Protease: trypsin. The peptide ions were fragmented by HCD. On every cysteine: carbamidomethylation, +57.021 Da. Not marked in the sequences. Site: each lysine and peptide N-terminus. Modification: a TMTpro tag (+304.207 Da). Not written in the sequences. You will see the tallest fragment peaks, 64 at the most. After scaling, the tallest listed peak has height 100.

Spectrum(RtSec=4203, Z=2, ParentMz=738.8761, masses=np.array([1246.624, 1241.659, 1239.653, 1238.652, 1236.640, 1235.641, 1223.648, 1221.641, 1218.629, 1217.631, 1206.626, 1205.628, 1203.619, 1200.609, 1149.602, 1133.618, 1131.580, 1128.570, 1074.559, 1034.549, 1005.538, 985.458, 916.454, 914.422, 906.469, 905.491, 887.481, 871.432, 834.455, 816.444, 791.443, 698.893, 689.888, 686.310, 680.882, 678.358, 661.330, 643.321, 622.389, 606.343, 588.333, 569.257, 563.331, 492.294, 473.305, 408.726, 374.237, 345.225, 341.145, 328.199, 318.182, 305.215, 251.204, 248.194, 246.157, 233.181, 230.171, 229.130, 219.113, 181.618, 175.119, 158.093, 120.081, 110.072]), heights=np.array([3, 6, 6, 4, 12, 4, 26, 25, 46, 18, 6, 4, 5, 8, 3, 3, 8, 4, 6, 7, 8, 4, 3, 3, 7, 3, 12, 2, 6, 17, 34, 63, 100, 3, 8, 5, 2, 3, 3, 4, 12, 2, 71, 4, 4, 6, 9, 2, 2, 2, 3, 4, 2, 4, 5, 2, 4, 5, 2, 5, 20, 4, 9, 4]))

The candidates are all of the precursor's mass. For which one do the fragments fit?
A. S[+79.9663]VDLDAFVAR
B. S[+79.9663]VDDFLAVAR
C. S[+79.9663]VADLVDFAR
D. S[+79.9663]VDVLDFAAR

The answer is A, S[+79.9663]VDLDAFVAR. Matches (b and y ions) = 12 for A, 7 for B, 4 for C and 6 for D.

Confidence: confident
Fragment assignments:
120.081,Imm-F
158.093,y1-NH3
175.119,y1
219.113,internal-AF
229.130,y2-NH3
246.157,y2
305.215,cleaved tag
318.182,internal-AFV
328.199,y3-NH3
345.225,y3
473.305,b2-H3PO4
492.294,y4
563.331,y5
588.333,b3-H3PO4
661.330,y6-NH3
678.358,y6
686.310,b3
689.888,precursor-H3PO4 2+
791.443,y7
816.444,b5-H3PO4
887.481,b6-H3PO4
906.469,y8
914.422,b5
985.458,b6
1005.538,y9
1034.549,b7-H3PO4
1133.618,b8-H3PO4